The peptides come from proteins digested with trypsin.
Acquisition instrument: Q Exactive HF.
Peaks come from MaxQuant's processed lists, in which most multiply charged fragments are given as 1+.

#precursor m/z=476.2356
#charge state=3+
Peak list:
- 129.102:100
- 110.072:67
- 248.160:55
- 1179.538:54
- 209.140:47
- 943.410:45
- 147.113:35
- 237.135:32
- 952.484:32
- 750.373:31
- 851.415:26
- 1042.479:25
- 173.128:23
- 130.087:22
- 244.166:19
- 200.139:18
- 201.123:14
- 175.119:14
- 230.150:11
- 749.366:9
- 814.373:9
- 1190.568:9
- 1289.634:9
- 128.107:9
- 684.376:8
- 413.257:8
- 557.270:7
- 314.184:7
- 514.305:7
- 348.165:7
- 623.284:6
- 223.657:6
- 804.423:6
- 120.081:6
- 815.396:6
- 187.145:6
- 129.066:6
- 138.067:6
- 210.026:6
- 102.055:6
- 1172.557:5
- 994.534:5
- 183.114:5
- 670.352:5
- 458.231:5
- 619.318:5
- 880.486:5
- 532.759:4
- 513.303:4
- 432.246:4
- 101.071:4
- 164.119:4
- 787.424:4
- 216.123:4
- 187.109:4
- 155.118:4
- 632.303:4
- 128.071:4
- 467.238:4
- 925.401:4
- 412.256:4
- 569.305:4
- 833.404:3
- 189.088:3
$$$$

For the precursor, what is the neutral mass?
The value is 1425.685 Da, the product of (m/z − 1.00728) and 3.

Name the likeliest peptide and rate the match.
HVEQELRGDDTK 99%

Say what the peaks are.
Q immonium	101.071
E immonium	102.055
H immonium	110.072
y1-H2O	129.102
y1-NH3	130.087
y1	147.113
a2	209.140
y2-H2O	230.150
b2	237.135
y2	248.160
b3-H2O	348.165
y8-H2O^2	458.231
y8^2	467.238
b9^2	532.759
b5	623.284
y7	804.423
y10-H2O	1172.557
b10	1179.538
y10	1190.568
y11	1289.634

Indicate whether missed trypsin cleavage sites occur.
No cut occurred after R7, so the count is 1.

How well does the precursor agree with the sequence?
Calc. m/z 476.2355, error +0.1 ppm.

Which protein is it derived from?
Protein GCN20 (GCN20, P43535, Saccharomyces cerevisiae), residues 260 to 271.

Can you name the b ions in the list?
b2, b5, b9 and b10.